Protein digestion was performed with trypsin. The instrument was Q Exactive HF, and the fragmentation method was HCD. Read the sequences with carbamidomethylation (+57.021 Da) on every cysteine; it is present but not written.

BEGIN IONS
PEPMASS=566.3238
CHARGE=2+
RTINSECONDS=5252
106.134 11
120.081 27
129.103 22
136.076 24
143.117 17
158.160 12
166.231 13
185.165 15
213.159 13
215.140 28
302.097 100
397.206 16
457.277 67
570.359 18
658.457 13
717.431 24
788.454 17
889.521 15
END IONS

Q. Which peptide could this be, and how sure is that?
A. ELTAFLPNVK (0.99)

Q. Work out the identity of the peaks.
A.
immonium F: 120.081
y1-H2O: 129.103
a2: 215.140
b4-H2O: 397.206
y4: 457.277
y5: 570.359
y6: 717.431
y7: 788.454
y8: 889.521

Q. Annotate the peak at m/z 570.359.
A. The ion y5 accounts for m/z 570.359: the last 5 residues (LPNVK), charge 1+.

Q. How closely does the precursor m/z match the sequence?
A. Compared with the calculated m/z (566.3241), the error amounts to -0.5 ppm.

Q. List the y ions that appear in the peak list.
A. y4, y5, y6, y7 and y8.